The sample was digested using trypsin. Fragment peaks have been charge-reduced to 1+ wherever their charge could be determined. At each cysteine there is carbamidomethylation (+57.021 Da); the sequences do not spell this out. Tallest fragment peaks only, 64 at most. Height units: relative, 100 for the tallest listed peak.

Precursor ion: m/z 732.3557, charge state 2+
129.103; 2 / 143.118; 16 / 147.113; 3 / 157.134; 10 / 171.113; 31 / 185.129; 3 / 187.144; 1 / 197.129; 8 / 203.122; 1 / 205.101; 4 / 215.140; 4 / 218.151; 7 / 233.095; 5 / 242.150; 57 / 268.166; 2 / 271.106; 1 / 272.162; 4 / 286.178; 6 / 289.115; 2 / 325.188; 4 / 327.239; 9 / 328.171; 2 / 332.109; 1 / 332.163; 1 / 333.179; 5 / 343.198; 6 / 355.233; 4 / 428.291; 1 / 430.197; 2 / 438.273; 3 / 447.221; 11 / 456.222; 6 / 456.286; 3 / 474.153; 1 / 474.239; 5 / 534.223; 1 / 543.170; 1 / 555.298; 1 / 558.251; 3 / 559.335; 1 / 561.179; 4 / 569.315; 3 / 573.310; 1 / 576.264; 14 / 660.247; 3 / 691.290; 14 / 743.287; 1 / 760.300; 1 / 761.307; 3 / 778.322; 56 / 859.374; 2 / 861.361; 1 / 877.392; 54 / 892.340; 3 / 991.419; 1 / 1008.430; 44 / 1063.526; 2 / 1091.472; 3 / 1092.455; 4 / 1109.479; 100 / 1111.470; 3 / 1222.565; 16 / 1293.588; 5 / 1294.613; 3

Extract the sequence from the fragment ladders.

The precursor sits at m/z 732.3557 with charge 2+, so the neutral mass is 1462.697 Da.

The y series is read from the C-terminus and starts from water plus a proton (19.018):
y1 147.113: +128.095 = K
y2 218.151: +71.038 = A
y3 333.179: +115.028 = D
y4 447.221: +114.042 = N
y5 576.264: +129.043 = E
y6 691.290: +115.026 = D
y7 778.322: +87.032 = S
y8 877.392: +99.070 = V
y9 1008.430: +131.038 = M
y10 1109.479: +101.049 = T
y11 1222.565: +113.086 = L/I
Delta mass, final y ion to intact peptide (MH+): 241.14 = possibly L/I + Q

b ladder (N-terminus first), start = proton (1.007):
b2 171.113: +170.106 = possibly A + V, or G + L/I
b3 242.150: +71.037 = A
b4 355.233: +113.083 = L/I
b5 456.286: +101.053 = T

From these steps alone: [170.106 Da]ALTMVSDENDAK. Read L as L or I.

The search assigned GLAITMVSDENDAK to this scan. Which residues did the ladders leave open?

170.106: GL, 170.106 by calculation
Total: 1462.697 Da calculated, 1462.697 Da from the precursor.

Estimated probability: 0.99
Interpreted peaks: 1109.479 (y10), 242.150 (b3), 778.322 (y7), 877.392 (y8), 1008.430 (y9), 171.113 (b2), 1222.565 (y11), 143.118 (a2), 576.264 (y5), 691.290 (y6), 447.221 (y4), 157.134 (internal LA-CO), 327.239 (a4), 197.129 (internal IT-H2O), 218.151 (y2), 286.178 (internal AIT), 233.095 (internal TM), 333.179 (y3), 355.233 (b4), 205.101 (internal TM-CO), 215.140 (internal IT), 1092.455 (y10-NH3), 185.129 (internal LA), 438.273 (b5-H2O), 456.286 (b5), 1091.472 (y10-H2O), 147.113 (y1), 569.315 (b6-H2O), 558.251 (y5-H2O), 430.197 (y4-NH3), 859.374 (y8-H2O), 129.103 (y1-H2O), 268.166 (internal AIT-H2O), 332.109 (internal SDE), 332.163 (internal TMV), 428.291 (a5), 187.144 (internal IT-CO)